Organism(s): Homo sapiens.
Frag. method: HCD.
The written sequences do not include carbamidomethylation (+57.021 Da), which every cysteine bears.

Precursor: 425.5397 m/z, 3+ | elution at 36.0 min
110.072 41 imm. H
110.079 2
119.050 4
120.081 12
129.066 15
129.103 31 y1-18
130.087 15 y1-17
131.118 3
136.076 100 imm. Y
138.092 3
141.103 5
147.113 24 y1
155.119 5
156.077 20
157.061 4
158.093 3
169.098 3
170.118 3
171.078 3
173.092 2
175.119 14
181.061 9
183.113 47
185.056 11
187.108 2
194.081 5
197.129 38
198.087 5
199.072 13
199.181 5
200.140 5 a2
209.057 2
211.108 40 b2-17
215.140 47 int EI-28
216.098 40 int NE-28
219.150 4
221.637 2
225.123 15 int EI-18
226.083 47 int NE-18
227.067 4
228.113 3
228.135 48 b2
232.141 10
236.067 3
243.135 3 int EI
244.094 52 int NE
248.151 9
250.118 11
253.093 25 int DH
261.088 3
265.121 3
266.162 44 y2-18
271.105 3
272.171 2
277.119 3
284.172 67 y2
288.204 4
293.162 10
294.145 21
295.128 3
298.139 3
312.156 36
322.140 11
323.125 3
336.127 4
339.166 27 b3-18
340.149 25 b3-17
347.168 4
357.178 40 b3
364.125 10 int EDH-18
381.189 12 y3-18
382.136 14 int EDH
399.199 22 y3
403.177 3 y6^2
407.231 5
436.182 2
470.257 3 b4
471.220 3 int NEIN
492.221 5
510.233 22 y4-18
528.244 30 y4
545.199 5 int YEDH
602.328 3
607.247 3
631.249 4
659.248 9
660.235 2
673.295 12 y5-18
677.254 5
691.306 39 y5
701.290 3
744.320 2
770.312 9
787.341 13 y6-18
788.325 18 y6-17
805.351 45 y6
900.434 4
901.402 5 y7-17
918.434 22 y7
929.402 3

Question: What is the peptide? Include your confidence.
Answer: LNEINYEDHK, probability 99%

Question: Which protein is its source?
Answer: Complement factor B (CFB, P00751), residues 339 to 348.